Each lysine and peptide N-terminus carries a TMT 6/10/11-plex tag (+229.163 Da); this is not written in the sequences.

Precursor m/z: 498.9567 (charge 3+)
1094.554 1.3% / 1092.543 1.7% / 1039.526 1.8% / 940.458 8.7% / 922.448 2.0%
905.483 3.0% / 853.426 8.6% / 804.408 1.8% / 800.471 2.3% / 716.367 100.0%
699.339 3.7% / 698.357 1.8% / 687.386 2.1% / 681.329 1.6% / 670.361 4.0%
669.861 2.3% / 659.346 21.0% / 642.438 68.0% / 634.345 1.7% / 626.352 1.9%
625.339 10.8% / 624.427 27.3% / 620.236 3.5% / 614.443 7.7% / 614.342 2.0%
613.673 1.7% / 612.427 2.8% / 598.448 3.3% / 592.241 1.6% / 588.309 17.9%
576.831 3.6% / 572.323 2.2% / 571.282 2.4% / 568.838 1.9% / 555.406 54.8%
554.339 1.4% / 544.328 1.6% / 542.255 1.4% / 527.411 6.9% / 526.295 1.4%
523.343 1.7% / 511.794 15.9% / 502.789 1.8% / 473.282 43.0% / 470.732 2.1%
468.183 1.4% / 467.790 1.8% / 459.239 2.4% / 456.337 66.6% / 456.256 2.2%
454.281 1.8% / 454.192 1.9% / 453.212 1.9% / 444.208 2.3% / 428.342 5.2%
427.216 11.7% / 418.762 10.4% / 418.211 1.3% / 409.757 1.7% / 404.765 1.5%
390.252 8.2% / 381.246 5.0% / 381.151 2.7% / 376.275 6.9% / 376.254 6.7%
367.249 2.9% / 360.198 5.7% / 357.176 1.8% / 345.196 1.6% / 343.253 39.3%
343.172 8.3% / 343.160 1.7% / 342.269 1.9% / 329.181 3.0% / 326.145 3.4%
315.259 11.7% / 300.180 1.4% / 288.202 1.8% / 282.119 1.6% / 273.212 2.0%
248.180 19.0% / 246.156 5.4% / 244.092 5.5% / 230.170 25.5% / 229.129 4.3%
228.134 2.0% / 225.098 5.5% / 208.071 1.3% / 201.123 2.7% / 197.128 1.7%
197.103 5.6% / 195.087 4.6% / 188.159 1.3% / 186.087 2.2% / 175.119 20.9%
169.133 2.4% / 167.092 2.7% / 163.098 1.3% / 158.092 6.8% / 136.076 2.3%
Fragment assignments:
175.119 → y1 +R
246.156 → y2 +A
360.198 → y3 +N
473.282 → y4 +I
588.309 → y5 +D
659.346 → y6 +A
716.367 → y7 +G
853.426 → y8 +H
427.216 → y8++
940.458 → y9 +S
470.732 → y9++
1039.526 → y10 +V
343.253 → b1 +I
456.337 → b2 +L
555.406 → b3 +V
642.438 → b4 +S
390.252 → b5++ +H
418.762 → b6++ +G
454.281 → b7++ +A
511.794 → b8++ +D
158.092 → y1-NH3
229.129 → y2-NH3
343.172 → y3-NH3
456.256 → y4-NH3
571.282 → y5-NH3
698.357 → y7-H2O
699.339 → y7-NH3
418.211 → y8-H2O++
922.448 → y9-H2O
624.427 → b4-H2O
381.246 → b5-H2O++
409.757 → b6-H2O++
502.789 → b8-H2O++
315.259 → a1
428.342 → a2
527.411 → a3
614.443 → a4
167.092 → int. HG-CO
186.087 → int. NA
195.087 → int. HG
197.103 → int. SH-CO
225.098 → int. SH
228.134 → int. IN
244.092 → int. GAD
282.119 → int. SHG
343.160 → int. DIN
357.176 → int. GADI
381.151 → int. HGAD
230.170 → whole tag
Assignment: ILVSHGADINAR
Match probability: 0.99
Other contenders: none close
Formula: C62[13C]4H112N19[15N]O19
Monoisotopic mass: 1493.8517 Da
Cleavages seen: 11 of 11
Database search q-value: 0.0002
Observed mass: 1493.848 Da
Residues whose order the peaks leave open: none

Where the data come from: Origin (species): Drosophila melanogaster. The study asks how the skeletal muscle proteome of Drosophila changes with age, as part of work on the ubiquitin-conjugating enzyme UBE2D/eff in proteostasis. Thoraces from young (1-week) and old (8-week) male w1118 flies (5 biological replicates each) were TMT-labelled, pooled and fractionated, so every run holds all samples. Conditions of this sample: run type: fraction series; strain: w1118; material: thorax (skeletal muscle), male; mixed conditions: age 1 week and 8 weeks; fraction: 2. The proteins were cleaved with trypsin. MS instrument: Orbitrap Fusion | fragmentation: HCD.